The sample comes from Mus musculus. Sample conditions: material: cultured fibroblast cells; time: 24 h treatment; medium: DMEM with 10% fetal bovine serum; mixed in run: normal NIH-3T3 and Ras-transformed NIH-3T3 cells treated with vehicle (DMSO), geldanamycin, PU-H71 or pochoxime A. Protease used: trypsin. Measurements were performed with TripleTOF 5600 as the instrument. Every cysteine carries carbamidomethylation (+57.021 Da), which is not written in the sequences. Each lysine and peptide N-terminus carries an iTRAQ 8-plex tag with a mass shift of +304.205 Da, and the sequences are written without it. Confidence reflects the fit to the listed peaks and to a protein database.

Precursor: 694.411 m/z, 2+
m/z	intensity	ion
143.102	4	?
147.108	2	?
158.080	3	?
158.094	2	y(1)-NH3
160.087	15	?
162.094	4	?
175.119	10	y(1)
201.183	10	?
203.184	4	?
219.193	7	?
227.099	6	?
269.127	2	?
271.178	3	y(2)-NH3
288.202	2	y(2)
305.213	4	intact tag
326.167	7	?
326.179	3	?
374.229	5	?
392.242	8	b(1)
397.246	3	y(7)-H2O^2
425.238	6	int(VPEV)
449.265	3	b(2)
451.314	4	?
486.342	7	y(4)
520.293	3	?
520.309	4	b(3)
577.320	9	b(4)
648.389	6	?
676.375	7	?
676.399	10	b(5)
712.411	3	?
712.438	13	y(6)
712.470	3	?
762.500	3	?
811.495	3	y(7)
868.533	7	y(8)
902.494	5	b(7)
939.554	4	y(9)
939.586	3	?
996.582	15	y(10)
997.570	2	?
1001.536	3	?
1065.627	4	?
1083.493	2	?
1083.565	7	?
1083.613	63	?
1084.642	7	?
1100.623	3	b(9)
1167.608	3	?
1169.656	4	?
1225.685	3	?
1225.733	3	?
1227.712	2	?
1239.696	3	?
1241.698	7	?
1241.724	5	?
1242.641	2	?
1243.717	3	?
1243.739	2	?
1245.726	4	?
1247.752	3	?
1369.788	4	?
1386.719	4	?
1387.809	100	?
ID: SGAGVPEVVLR
Estimated probability: 99%
Next best: -
Mods: only the fixed ones
Theoretical neutral mass: 1386.8138 Da
Bond coverage: 8 of 10
Measured neutral mass: 1386.807 Da
Order not fixed by the main ion series: P6-E7